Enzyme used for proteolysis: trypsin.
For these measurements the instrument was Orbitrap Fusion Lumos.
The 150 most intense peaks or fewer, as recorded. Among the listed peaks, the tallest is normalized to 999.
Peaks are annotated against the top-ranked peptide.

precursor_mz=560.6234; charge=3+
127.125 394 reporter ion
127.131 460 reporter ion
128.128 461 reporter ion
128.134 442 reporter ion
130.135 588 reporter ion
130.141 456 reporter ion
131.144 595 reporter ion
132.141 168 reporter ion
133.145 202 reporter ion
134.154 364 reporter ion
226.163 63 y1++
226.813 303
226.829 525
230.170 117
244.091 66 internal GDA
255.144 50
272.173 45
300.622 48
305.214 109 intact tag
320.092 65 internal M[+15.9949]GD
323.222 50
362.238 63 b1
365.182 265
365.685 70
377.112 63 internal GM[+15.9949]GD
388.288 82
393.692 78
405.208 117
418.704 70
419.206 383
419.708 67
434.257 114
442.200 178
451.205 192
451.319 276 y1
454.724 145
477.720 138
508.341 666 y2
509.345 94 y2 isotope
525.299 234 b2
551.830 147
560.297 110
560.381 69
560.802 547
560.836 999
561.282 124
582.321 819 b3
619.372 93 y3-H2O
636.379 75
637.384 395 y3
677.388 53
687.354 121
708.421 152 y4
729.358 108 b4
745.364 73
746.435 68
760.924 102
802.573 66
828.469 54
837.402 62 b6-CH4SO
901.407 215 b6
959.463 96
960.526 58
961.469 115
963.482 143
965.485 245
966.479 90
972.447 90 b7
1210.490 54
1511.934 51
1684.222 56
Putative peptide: [+304.2071]-GYGM[+15.9949]GDAAEGK[+304.2071]
Confidence: confident
Lower-ranked matches: -
Mods: a TMTpro tag on the N-terminus, oxidation on M4 and a TMTpro tag on K11
Monoisotopic mass: 1678.8482 Da
Bonds covered: 9 of 10
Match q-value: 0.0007
Order not shown by the fragments: G5-D6